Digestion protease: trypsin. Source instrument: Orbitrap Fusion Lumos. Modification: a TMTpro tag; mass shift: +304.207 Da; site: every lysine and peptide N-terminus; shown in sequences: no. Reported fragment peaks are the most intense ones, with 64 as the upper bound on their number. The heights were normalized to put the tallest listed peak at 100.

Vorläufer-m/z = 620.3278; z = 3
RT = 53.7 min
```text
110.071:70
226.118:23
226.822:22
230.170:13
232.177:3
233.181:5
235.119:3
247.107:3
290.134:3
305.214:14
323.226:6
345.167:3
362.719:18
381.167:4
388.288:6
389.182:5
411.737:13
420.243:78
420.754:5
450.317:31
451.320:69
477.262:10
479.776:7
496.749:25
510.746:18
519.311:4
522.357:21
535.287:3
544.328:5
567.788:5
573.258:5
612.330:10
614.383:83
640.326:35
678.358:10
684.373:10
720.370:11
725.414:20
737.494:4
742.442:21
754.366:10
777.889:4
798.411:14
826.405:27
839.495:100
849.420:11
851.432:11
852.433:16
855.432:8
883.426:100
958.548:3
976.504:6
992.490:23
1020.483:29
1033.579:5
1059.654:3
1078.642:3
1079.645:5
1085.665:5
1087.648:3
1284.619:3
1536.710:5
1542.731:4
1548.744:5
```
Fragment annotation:
* 110.07 = immonium H
* 226.12 = internal-PQ
* 235.12 = internal-HP
* 305.21 = whole tag
* 381.17 = internal-WGH
* 389.18 = internal-PQY
* 411.74 = y4-NH3^2
* 420.24 = b1
* 451.32 = y1
* 477.26 = b2
* 510.75 = b6^2
* 612.33 = a3
* 614.38 = y2
* 640.33 = b3
* 720.37 = y9^2
* 725.41 = y3-NH3
* 742.44 = y3
* 798.41 = a4
* 826.41 = b4
* 839.50 = y4
* 855.43 = a5
* 883.43 = b5
* 992.49 = a6
* 1020.48 = b6
* 1033.58 = y6
Possible identities:
  N[+0.9840]GYWGHPQYK (near certain)
Theoretical neutral mass: 1857.9659 Da
Mass error: -2.3 ppm
Backbone bonds with an ion: 9 of 9
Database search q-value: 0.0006